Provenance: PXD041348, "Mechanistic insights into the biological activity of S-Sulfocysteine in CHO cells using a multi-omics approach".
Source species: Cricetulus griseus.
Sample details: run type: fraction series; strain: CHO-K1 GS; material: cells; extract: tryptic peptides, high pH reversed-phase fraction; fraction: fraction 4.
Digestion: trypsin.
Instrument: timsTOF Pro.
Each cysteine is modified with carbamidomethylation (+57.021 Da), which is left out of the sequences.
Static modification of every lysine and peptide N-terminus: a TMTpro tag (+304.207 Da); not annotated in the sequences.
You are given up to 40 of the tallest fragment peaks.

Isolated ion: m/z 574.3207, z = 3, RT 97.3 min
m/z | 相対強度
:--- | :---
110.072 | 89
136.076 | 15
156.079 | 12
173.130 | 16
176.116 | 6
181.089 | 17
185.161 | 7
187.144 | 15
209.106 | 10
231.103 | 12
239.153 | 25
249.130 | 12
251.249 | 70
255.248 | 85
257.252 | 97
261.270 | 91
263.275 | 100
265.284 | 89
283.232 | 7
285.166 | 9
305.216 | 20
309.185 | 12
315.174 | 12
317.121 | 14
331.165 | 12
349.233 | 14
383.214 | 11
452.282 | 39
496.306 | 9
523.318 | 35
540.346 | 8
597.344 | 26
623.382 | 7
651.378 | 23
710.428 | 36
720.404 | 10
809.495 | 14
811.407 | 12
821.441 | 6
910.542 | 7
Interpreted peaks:
383.214,y3
597.344,y5
710.428,y6
809.495,y7
910.542,y8
452.282,b1
523.318,b2
651.378,b3
811.407,b4
623.382,a3
110.072,immonium H
305.216,whole tag
Suggested sequence: FAQCTVLTIAHR
Conf.: very strong
Calculated mass: 1719.9415 Da
Mass error: -0.7 ppm
Matched intensity: 29%
Bonds covered: 8 of 11
Order not fixed by the main ion series: T8-I9, A10-R12